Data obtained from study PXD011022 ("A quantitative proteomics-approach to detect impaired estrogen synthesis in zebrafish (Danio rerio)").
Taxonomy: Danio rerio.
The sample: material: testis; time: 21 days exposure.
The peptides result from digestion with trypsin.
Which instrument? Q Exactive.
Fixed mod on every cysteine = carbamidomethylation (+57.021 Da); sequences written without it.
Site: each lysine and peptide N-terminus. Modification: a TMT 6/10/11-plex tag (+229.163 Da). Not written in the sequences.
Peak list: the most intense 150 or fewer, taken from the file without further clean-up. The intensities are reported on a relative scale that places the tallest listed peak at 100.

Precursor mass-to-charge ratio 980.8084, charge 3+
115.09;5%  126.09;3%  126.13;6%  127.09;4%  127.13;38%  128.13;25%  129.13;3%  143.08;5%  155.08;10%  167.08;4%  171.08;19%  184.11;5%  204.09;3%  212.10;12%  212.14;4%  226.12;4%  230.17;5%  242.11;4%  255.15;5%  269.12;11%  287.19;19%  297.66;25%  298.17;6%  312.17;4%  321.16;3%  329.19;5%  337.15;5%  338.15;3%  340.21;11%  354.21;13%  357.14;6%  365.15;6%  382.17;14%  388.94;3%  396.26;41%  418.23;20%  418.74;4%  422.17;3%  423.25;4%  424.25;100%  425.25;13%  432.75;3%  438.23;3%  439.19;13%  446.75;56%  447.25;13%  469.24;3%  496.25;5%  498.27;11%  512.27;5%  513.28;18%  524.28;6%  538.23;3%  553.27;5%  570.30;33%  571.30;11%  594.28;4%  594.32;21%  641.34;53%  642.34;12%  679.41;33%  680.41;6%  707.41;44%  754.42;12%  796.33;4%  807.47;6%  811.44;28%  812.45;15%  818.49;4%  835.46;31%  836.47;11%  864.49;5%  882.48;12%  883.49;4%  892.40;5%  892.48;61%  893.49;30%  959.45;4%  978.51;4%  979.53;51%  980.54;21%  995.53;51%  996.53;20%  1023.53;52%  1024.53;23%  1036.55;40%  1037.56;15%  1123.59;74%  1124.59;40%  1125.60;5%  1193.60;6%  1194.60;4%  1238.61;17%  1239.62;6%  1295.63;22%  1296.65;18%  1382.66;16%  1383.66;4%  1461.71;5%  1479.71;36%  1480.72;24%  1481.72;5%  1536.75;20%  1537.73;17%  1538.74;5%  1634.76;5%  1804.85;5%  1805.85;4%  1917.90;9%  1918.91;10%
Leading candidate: GHP[Oxidation]GLQGMP[Oxidation]GPNGPSGDSGPAGIAGPSGPR - more likely than not
Marked peaks: 329.19 y3 +GPR; 513.28 y5 +PS; 570.30 y6 +G; 641.34 y7 +A; 754.42 y8 +I; 811.44 y9 +G; 882.48 y10 +A; 1036.55 y12 +GP; 1123.59 y13 +S; 1238.61 y14 +D; 1295.63 y15 +G; 1382.66 y16 +S; 1479.71 y17 +P; 1536.75 y18 +G; 1804.85 y21 +GPN; 1917.90 y22 +P[Oxidation]; 959.45 y22++; 287.19 b1 +G; 424.25 b2 +H; 594.32 b4 +P[Oxidation]G; 297.66 b4++; 707.41 b5 +L; 354.21 b5++; 835.46 b6 +Q; 418.23 b6++; 892.48 b7 +G; 446.75 b7++; 1023.53 b8 +M; 512.27 b8++; 1193.60 b10 +P[Oxidation]G; 1461.71 b13 +PNG; 255.15 y2-NH3; 312.17 y3-NH3; 496.25 y5-NH3; 553.27 y6-NH3; 438.23 b7-NH3++; 396.26 a2; 679.41 a5; 807.47 a6; 864.49 a7; 995.53 a8; 127.09 internal GP-CO; 143.08 internal P[Oxidation]G-CO; 155.08 internal GP; 171.08 internal P[Oxidation]G; 184.11 internal PN-CO; 212.10 internal PN; 226.12 internal GPA; 242.11 internal GPS; 269.12 internal GPN; 357.14 internal PSGD; 382.17 internal P[Oxidation]GPN; 439.19 internal P[Oxidation]GPNG; 469.24 internal P[Oxidation]GLQG; 230.17 cleaved tag; 126.13 tag reporter; 127.13 tag reporter; 128.13 tag reporter; 129.13 tag reporter; 298.17 b4++ isotope; 418.74 b6++ isotope; 425.25 b2 isotope; 447.25 b7++ isotope; 571.30 y6 isotope; 642.34 y7 isotope; 680.41 a5 isotope; 812.45 y9 isotope; 836.47 b6 isotope; 883.49 y10 isotope; 893.49 b7 isotope; 996.53 a8 isotope; 1024.53 b8 isotope; 1037.56 y12 isotope; 1124.59 y13 isotope; 1125.60 y13 2nd isotope; 1194.60 b10 isotope; 1239.62 y14 isotope; 1383.66 y16 isotope; 1480.72 y17 isotope; 1481.72 y17 2nd isotope; 1805.85 y21 isotope; 1918.91 y22 isotope